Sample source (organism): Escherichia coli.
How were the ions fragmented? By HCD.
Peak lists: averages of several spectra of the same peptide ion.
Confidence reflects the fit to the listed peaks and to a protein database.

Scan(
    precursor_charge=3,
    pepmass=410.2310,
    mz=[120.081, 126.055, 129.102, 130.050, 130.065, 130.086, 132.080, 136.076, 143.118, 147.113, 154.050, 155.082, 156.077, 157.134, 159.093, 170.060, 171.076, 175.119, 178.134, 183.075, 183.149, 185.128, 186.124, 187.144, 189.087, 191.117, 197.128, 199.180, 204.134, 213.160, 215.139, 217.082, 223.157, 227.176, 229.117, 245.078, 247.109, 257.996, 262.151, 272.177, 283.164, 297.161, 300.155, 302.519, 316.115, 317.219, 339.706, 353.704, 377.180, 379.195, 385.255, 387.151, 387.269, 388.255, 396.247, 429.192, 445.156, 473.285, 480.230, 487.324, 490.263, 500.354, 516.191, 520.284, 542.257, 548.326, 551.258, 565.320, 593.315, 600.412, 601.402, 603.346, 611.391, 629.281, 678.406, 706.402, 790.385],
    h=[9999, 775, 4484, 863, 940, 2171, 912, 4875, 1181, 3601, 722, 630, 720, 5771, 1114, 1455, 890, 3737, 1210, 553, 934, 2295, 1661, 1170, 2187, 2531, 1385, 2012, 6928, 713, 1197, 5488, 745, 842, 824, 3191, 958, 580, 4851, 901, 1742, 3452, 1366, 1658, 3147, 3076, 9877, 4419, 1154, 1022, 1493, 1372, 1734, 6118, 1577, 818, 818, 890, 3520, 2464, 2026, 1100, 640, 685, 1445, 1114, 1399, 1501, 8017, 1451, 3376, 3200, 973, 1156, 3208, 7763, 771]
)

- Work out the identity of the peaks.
  147.11 → y1+ +K
204.13 → y2+ +G
317.22 → y3+ +L
388.26 → y4+ +A
487.32 → y5+ +V
600.41 → y6+ +L
185.13 → b2+ +AI
300.16 → b3+ +D
629.28 → b6+ +EAE
129.10 → y1-H2O+
130.09 → y1-NH3+
186.12 → y2-H2O+
157.13 → a2+
316.12 → internal DEA
429.19 → internal IDEA
445.16 → internal DEAE

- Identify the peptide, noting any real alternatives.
  1) AIDEAELVALGK [99%]

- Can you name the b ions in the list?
  b2, b3 and b6.

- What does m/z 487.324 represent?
  Ion: y5+. m/z: 487.324. Corresponds to the last 5 residues (VALGK), charge 1+.

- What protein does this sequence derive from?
  L-seryl-tRNA(Sec) selenium transferase (selA, P0A821), residues 238 to 249.

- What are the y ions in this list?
  y1, y2, y3, y4, y5 and y6.